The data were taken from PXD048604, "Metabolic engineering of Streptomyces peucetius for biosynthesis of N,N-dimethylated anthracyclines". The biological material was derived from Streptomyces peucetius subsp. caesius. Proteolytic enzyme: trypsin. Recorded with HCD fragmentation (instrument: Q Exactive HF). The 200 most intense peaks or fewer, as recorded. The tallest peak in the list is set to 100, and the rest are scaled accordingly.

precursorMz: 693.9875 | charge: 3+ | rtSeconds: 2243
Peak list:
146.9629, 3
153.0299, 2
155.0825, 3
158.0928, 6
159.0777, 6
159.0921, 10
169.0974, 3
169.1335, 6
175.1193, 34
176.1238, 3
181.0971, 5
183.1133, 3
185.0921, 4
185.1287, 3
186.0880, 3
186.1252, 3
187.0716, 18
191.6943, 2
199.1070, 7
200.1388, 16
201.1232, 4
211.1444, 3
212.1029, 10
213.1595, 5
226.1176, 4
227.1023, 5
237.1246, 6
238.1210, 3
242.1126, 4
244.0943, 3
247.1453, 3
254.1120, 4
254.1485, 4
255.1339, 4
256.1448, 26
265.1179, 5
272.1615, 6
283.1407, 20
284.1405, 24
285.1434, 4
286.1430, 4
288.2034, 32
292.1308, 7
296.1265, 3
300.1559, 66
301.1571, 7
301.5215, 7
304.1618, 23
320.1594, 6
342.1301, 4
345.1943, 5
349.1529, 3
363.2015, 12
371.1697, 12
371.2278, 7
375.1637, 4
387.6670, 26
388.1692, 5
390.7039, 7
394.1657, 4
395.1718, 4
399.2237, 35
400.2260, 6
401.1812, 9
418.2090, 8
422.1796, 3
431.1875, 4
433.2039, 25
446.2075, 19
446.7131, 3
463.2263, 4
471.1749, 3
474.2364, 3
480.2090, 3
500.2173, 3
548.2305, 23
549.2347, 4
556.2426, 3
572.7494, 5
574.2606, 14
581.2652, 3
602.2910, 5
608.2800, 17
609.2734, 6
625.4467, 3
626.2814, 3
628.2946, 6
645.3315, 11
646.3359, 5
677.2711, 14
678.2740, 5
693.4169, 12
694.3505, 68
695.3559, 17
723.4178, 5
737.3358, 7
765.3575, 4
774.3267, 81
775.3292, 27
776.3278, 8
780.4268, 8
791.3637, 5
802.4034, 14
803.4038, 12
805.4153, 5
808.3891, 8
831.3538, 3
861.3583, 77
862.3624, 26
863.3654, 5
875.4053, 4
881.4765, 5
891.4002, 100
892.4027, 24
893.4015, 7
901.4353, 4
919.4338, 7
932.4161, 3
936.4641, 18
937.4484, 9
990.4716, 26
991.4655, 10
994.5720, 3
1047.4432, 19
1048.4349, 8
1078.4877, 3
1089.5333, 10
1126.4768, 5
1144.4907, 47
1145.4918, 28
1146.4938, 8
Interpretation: AKYPNAYQPWSPEDEER
Match confidence: high
Molecular formula: C93H130N24O31 | Calculated mass: 2078.9334 Da | Explained intensity: 50% | Cleavages seen: 12 of 16 | Source protein: Uncharacterized protein (OGH68_18175, A0ABY6I883) | Residues: 85-101 | Taxon: Streptomyces peucetius | Residues whose order the peaks leave open: A1-K2, P4-A6, Y7-Q8
Explained peaks: y1-NH3+ (158.0928); imm(W) (159.0921); y1+ (175.1193); y1+ M+1 (176.1238); b2-NH3+ (183.1133); internal-SP (185.0921); internal-NA (186.0880); internal-PE-CO (199.1070); b2+ (200.1388); internal-PN (212.1029); internal-QP (226.1176); internal-PE (227.1023); internal-PW-CO (256.1448); internal-PNA (283.1407); internal-PW (284.1405); internal-PW M+1 (285.1434); internal-YQ (292.1308); y2+ (304.1618); internal-PED (342.1301); b3-H2O+ (345.1943); internal-NAY (349.1529); b3+ (363.2015); internal-PWS (371.1697); internal-YPN (375.1637); y6++ (387.6670); y6++ M+1 (388.1692); y7-H2O++ (422.1796); y7++ (431.1875); y3+ (433.2039); internal-PEDE (471.1749); internal-WSPE (500.2173); y4+ (548.2305); y4+ M+1 (549.2347); y9++ (572.7494); internal-PNAYQ (574.2606); b6+ (645.3315); b6+ M+1 (646.3359); y5+ (677.2711); y5+ M+1 (678.2740); y6+ (774.3267); y6+ M+1 (775.3292); y6+ M+2 (776.3278); b7-NH3+ (791.3637); y7+ (861.3583); y7+ M+1 (862.3624); y7+ M+2 (863.3654); b8-NH3+ (919.4338); b8+ (936.4641); y8+ (1047.4432); y9-H2O+ (1126.4768); y9+ (1144.4907); y9+ M+1 (1145.4918); y9+ M+2 (1146.4938)